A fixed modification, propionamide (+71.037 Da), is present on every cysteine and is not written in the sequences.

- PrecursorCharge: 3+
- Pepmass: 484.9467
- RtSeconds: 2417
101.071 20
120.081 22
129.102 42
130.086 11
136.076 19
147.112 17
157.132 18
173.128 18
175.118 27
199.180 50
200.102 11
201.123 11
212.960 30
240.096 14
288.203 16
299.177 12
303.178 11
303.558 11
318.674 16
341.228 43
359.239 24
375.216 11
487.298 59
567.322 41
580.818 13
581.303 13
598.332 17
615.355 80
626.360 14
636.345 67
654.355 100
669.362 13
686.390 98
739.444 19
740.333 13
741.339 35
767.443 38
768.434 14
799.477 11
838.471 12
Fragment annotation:
175.118: y1
288.203: y2
359.239: y3
487.298: y4
615.355: y5
686.390: y6
799.477: y7
341.228: b3
567.322: b5
654.355: b6
767.443: b7
838.471: b8
598.332: y5-NH3
669.362: y6-NH3
636.345: b6-H2O
318.674: b6-H2O^2+
375.216: b7-H2O^2+
626.360: a6
739.444: a7
173.128: int(SL-CO)
200.102: int(AQ)
201.123: int(SL)
101.071: imm Q
Sequence: RALPESLAQQALR
Certainty: confident, 99%
Molecular formula: C62H109N21O19
Calculated monoisotopic mass: 1451.8209 Da
Precursor mass error: -1.8 ppm
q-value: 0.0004
Protein: N(G),N(G)-dimethylarginine dimethylaminohydrolase 1 (DDAH1, P56965)
Residues: 19-31
Protein's organism: Bos taurus
Residues whose order the peaks leave open: R1-L3, P4-E5

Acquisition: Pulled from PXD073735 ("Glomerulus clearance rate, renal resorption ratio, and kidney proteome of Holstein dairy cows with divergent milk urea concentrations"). This sample is of Bos taurus origin. The sample: strain: German Holstein; material: kidney cortex and medulla; medium: total mixed ration, 15% crude protein. The enzyme used for digestion was trypsin. The measurements were made on Q Exactive HF.